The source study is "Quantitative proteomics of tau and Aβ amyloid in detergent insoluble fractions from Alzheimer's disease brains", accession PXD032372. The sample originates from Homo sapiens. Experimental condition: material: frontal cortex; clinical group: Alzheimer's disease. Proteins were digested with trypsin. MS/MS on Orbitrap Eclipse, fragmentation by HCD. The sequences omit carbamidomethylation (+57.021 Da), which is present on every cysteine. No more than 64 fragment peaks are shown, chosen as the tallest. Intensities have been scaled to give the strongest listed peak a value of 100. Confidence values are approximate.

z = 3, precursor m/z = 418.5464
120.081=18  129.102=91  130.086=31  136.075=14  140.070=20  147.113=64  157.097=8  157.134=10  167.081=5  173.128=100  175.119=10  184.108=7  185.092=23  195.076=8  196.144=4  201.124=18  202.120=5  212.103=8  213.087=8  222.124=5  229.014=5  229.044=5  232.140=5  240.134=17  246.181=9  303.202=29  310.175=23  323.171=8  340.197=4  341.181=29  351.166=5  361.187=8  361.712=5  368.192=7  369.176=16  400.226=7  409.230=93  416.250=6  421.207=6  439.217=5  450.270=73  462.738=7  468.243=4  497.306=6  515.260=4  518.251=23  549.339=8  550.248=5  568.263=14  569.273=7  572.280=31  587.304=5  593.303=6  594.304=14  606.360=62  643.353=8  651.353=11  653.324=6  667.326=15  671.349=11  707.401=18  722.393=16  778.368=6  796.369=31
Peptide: SLEKEVEEYK
How sure: tentative
Alternative assignments: SIEKEVEEYK (tentative)
Mass alone cannot separate the I and L versions.
Precursor neutral mass: 1252.617 Da
Labelled peaks (top candidate): 147.113 [y1]; 310.175 [y2]; 439.217 [y3]; 568.263 [y4]; 667.326 [y5]; 796.369 [y6]; 462.738 [y7²⁺]; 201.124 [b2]; 587.304 [b5]; 129.102 [y1-H2O]; 130.086 [y1-NH3]; 421.207 [y3-H2O]; 550.248 [y4-H2O]; 778.368 [y6-H2O]; 518.251 [y8-H2O²⁺]; 173.128 [a2]; 136.075 [imm Y]